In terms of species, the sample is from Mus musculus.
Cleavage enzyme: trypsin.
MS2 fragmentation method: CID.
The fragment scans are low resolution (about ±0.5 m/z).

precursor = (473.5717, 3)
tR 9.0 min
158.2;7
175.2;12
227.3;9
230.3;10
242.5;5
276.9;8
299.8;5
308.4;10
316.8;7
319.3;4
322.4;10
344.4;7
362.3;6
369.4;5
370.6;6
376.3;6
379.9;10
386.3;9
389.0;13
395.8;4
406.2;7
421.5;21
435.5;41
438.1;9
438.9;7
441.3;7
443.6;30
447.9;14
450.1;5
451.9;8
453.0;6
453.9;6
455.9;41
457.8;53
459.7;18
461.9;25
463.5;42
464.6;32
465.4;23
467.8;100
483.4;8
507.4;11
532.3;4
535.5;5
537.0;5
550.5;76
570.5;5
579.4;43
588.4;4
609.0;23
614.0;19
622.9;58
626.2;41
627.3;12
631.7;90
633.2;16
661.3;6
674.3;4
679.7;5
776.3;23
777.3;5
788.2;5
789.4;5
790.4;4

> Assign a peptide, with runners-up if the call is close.
1) (tmt)-RPC(cam)PESGSGSR - 0.99

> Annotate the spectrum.
175.2 y(1); 319.3 y(3); 322.4 b(3)++; 379.9 y(8)-H2O++; 386.3 b(1); 389.0 y(8)++; 435.5 b(5)++; 463.5 y(5); 467.8 parent-H2O+++; 483.4 b(2); 507.4 b(7)++; 550.5 y(6); 579.4 b(9)++; 614.0 b(10)-H2O++; 622.9 b(10)++

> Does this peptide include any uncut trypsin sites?
Zero.